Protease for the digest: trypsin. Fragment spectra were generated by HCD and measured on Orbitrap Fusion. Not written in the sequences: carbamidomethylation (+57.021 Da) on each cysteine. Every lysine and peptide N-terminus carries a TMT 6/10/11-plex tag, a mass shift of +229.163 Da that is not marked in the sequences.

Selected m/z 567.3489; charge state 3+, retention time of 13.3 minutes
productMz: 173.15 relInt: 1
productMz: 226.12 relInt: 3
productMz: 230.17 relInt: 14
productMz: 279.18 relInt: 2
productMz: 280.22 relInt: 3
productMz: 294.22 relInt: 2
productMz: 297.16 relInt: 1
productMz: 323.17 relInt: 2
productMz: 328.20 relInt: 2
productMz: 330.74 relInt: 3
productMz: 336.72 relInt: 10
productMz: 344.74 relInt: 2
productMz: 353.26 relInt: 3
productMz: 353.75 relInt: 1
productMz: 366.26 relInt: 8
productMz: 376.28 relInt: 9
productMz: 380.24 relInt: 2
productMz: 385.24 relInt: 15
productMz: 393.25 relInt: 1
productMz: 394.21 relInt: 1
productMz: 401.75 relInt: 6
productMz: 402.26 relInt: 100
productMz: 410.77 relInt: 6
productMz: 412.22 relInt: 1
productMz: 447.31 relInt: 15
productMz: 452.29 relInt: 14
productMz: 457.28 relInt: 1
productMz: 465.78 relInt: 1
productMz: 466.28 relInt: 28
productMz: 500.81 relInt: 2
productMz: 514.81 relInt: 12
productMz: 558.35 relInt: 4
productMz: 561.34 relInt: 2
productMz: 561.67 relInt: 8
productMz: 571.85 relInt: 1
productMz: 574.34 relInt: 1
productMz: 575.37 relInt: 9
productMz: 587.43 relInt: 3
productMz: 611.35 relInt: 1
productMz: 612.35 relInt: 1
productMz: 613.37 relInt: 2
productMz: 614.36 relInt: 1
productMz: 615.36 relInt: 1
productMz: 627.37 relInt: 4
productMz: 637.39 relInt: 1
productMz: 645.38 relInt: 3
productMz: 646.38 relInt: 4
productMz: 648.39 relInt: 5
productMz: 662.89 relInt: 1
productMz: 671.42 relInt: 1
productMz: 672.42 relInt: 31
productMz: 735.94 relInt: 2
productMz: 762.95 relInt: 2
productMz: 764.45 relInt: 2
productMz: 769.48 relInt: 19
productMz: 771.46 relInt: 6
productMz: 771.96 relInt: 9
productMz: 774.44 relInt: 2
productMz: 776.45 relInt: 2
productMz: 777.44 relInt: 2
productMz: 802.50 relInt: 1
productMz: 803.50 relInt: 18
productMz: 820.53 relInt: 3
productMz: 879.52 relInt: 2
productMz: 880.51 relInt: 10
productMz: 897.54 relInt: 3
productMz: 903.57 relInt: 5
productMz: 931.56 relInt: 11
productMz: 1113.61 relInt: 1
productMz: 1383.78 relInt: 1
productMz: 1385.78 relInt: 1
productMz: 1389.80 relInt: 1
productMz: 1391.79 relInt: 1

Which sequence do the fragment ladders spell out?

For the precursor at m/z 567.3489 in charge state 3+, the neutral mass is 1699.025 Da.

y ladder as read from the C-terminus, with water plus a proton (19.018) as the base:
y1 376.28: +357.26 = K(+229.16)
y2 447.31: +71.03 = A
y3 575.37: +128.06 = Q
y4 672.42: +97.05 = P
y5 769.48: +97.06 = P
y6 897.54: +128.06 = Q
y8 1113.61: +216.07 = possibly D + T, or E + S
Difference between MH+ and the last y ion: 586.42 = K(+229.16) with the terminal +229.16

b series read N-terminus first; origin at a proton (1.007):
b1 587.43: +586.42 = K(+229.16) with the terminal +229.16
b3 803.50: +216.07 = possibly D + T, or E + S
b4 931.56: +128.06 = Q

Reading, N- to C-terminus: K<216.07>QPPQAK (unresolved stretches are given as masses).

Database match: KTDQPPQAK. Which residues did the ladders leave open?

216.07: TD, 216.075 by calculation
Peptide mass: 1699.024 Da (calculated).

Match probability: 0.99
Fragment matches: 402.26 = b3++; 672.42 = y4+; 466.28 = b4++; 769.48 = y5+; 803.50 = b3+; 385.24 = y5++; 447.31 = y2+; 230.17 = tag ion; 514.81 = b5++; 931.56 = b4+; 336.72 = y4++; 880.51 = y6-NH3+; 376.28 = y1+; 575.37 = y3+; 561.67 = precursor-NH3+++; 903.57 = a4+; 558.35 = y3-NH3+; 627.37 = b7++; 587.43 = b1+; 226.12 = QP internal; 897.54 = y6+; 328.20 = y4-NH3++; 323.17 = QPP internal; 561.34 = precursor-H2O+++; 344.74 = b2++; 294.22 = b1++; 457.28 = b4-H2O++; 1113.61 = y8+; 394.21 = PPQA internal; 393.25 = b3-H2O++; 662.89 = b8++; 297.16 = PQA internal